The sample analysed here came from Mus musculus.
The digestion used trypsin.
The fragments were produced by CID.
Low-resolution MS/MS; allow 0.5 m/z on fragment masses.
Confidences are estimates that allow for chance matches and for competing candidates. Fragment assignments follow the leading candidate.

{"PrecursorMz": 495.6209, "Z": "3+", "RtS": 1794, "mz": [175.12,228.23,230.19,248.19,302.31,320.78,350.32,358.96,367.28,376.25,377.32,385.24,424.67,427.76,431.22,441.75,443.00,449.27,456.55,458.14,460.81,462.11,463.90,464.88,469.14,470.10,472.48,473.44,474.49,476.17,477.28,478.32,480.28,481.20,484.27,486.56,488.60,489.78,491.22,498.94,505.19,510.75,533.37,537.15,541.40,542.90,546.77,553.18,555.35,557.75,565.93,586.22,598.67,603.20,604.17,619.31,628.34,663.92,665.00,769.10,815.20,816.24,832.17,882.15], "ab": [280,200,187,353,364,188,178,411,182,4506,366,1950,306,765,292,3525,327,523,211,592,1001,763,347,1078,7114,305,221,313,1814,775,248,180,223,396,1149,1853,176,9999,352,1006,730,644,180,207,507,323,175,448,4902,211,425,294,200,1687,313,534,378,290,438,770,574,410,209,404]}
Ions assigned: y1 +K[+229.1629] at 376.25, y3 +NL at 603.20, b3 +[+229.1629]-HGE at 553.18, b5(2+) +SE at 385.24, b6(2+) +L at 441.75, b7(2+) +N at 498.94, b8(2+) +L at 555.35, precursor-H2O(3+) at 489.78, y1 M+1 at 377.32, y3 M+1 at 604.17
Proposed peptide: [+229.1629]-HGESELNLK[+229.1629]
Match probability: 99%
Formula: C59[13C]8H111N15[15N]2O20 | Error: +0.6 ppm | Backbone bonds with an ion: 5 of 8 | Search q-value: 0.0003 | Neutral mass: 1483.841 Da | Order not shown by the fragments: H1-E3, S4-E5